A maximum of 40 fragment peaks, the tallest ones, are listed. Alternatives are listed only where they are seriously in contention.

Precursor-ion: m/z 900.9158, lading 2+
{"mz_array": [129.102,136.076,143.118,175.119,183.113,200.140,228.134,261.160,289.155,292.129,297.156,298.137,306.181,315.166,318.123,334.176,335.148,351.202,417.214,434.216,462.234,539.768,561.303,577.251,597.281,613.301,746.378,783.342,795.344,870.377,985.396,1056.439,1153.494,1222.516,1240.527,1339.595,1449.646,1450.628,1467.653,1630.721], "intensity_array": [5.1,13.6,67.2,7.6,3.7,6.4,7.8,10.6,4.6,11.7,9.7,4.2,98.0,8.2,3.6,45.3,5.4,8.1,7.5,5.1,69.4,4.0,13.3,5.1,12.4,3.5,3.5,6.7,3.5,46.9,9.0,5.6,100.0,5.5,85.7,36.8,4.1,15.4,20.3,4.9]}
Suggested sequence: (+57.02)-LYQVSPADSGEYVC(+57.02)R, 0.85 or another sequence or form, 0.15
Error: +1.2 ppm | Share of listed intensity explained: 93% | Backbone bonds with an ion: 13 of 14
Assignments: 136.08 is imm Y, 143.12 is a1, 175.12 is y1, 200.14 is internal QV-CO, 228.13 is internal QV, 292.13 is internal YQ, 297.16 is internal QVS-H2O, 306.18 is a2, 315.17 is internal QVS, 318.12 is y2-NH3, 334.18 is b2, 335.15 is y2, 434.22 is y3, 462.23 is b3, 561.30 is b4, 577.25 is y10^2, 597.28 is y4, 783.34 is y6, 870.38 is y7, 985.40 is y8, 1056.44 is y9, 1153.49 is y10, 1222.52 is y11-H2O, 1240.53 is y11, 1339.60 is y12, 1449.65 is b13-NH3, 1450.63 is y13-NH3, 1467.65 is y13, 1630.72 is y14

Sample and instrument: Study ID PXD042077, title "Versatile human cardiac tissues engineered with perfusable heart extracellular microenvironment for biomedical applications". Sample source (organism): Sus scrofa domesticus. Sample details: material: decellularized heart extracellular matrix hydrogel. The protease here was trypsin. Fragmentation was carried out by HCD, with Q Exactive HF as the instrument.